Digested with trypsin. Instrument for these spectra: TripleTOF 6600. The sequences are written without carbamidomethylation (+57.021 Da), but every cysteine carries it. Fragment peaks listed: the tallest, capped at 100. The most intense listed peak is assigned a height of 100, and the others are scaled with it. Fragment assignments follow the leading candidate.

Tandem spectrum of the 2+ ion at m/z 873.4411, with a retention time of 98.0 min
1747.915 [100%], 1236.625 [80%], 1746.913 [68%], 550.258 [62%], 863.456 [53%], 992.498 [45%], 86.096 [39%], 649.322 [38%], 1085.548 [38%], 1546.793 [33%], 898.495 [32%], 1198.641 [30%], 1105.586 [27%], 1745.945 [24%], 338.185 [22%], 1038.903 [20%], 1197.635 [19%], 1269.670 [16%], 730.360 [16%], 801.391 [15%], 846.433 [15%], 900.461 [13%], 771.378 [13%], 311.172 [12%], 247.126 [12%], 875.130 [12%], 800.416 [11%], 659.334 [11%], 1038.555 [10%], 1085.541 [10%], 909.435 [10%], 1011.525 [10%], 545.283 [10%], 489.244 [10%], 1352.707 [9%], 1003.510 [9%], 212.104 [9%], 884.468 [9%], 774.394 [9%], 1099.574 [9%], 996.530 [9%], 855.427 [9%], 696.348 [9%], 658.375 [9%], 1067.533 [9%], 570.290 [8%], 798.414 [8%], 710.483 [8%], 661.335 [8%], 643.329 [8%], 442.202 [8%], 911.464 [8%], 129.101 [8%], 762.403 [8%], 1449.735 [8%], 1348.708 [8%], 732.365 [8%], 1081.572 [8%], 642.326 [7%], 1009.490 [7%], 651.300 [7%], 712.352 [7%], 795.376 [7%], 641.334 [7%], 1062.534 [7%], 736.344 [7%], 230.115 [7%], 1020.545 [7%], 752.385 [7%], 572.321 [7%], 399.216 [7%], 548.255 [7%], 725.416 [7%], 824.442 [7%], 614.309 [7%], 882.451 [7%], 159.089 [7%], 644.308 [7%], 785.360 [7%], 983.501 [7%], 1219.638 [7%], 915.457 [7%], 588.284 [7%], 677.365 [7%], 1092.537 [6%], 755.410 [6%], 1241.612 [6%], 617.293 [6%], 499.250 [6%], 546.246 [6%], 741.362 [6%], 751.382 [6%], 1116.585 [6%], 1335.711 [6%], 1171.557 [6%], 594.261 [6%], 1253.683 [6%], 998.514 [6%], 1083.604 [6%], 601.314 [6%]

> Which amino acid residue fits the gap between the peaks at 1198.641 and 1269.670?
The residue matching the gap of 71.029 is alanine (A), residue mass 71.037.

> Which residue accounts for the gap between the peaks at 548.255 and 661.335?
The distance between the peaks is 113.080, which fits the residue mass of leucine or isoleucine (L/I), 113.084.

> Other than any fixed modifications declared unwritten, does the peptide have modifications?
No, nothing to report.

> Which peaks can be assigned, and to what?
y2 +VE (247.126); y5 +ATE (548.255); y6 +L (661.335); y7 +A (732.365); y8 +N (846.433); b7 (588.284); b9 +AA (730.360); b10 +A (801.391); b11 +V (900.461); b13 +NA (1085.541); b14 +L (1198.641); b15 +A (1269.670); y6-H2O (643.329); y10-H2O (998.514); b9-H2O (712.352); b11-H2O (882.451); b13-H2O (1067.533); b16-H2O (1352.707); L/I immonium (86.096)

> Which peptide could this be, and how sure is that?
{"LGGSAMAAAAVNALATEVE": "99%"}

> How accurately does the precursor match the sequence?
The calculated m/z equals 873.4406; accordingly, the error equals +0.6 ppm.